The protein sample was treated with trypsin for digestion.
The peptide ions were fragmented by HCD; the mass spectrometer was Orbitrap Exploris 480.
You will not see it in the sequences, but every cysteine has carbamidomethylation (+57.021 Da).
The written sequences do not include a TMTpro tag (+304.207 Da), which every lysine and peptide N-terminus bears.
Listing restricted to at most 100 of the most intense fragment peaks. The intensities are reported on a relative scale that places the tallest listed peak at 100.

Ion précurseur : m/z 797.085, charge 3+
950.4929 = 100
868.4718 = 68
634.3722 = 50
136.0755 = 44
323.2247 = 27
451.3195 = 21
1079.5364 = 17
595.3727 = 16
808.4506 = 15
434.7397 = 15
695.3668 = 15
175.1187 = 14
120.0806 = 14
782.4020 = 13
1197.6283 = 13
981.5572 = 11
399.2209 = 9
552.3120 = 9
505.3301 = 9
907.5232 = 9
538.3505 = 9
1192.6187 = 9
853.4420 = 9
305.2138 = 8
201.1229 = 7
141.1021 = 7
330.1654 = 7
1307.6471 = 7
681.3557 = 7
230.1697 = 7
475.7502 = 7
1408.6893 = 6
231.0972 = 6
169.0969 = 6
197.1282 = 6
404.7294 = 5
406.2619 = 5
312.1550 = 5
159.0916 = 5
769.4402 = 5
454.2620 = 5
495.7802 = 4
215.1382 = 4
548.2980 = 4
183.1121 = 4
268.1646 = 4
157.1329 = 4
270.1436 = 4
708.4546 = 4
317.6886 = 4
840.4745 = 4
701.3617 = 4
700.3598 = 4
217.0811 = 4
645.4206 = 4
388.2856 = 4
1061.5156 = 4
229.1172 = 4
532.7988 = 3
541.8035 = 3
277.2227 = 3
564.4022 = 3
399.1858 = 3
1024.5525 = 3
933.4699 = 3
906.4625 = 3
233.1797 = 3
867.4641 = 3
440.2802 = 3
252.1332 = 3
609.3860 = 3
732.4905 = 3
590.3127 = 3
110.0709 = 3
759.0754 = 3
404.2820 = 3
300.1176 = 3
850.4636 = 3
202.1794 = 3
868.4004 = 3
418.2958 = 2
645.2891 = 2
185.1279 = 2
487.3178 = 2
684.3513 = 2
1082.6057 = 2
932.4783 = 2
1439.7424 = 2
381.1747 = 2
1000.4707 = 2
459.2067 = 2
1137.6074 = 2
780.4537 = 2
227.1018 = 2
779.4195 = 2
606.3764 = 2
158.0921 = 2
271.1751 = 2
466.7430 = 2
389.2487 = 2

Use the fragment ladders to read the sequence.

The precursor sits at m/z 797.085 with charge 3+, so the neutral mass is 2388.233 Da.

Stepping through the y ions from the C-terminus, beginning from water plus a proton (19.018):
y1 175.1187: +156.1009 = R
y3 389.2487: +214.1300 = possibly L/I + T
y4 552.3120: +163.0633 = Y
y5 681.3557: +129.0437 = E
y6 782.4020: +101.0463 = T
y7 853.4420: +71.0400 = A
y8 950.4929: +97.0509 = P
y9 1079.5364: +129.0435 = E
y10 1192.6187: +113.0823 = L/I
y11 1307.6471: +115.0284 = D
y12 1408.6893: +101.0422 = T
End of the y ladder to MH+: 980.55 = unidentified residues

b ladder from the N-terminus, baseline proton = 1.007:
b1 406.2619: +405.2546 = T with the terminal +304.21
b2 505.3301: +99.0682 = V
b3 634.3722: +129.0421 = E
b5 868.4718: +234.0996 = possibly A + Y, or F + S, or H + P
b6 981.5572: +113.0854 = L/I
b7 1082.6057: +101.0485 = T
b8 1197.6283: +115.0226 = D

The steps fix TVE(234.0996 Da)LTDLEPATEY(214.1300 Da)R, where a mass stands for residues that they leave open. L = Leu or Ile.

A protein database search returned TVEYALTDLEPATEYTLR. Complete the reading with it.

YA accounts for the 234.0996 gap (calc. 234.100).
TL accounts for the 214.1300 gap (calc. 214.132).
Its calculated mass is 2388.239 Da, and the precursor gives 2388.233.

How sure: near certain
Peak annotations: imm Y at 136.0755, PA-CO internal at 141.1021, AL-CO internal at 157.1329, y1-NH3 at 158.0921, PA internal at 169.0969, y1 at 175.1187, AL internal at 185.1279, LT-H2O internal at 197.1282, VE-CO internal at 201.1229, LT internal at 215.1382, TD internal at 217.0811, EP internal at 227.1018, VE internal at 229.1172, TE internal at 231.0972, PAT-H2O internal at 252.1332, PAT internal at 270.1436, y2-NH3 at 271.1751, tag ion at 305.2138, LTD-H2O internal at 312.1550, LTD internal at 330.1654, y3 at 389.2487, EPAT internal at 399.1858, b1 at 406.2619, TDLE internal at 459.2067, y8-H2O++ at 466.7430, y8++ at 475.7502, b2-H2O at 487.3178, b2 at 505.3301, y4 at 552.3120, a3 at 606.3764, b3 at 634.3722, y5 at 681.3557, b4-H2O at 779.4195, y6 at 782.4020, a5 at 840.4745, b5-H2O at 850.4636, y7 at 853.4420, b5 at 868.4718, y8-H2O at 932.4783, y8-NH3 at 933.4699, y8 at 950.4929, b6 at 981.5572, y9-H2O at 1061.5156, y9 at 1079.5364, b7 at 1082.6057, y10 at 1192.6187, b8 at 1197.6283, y11 at 1307.6471, y12 at 1408.6893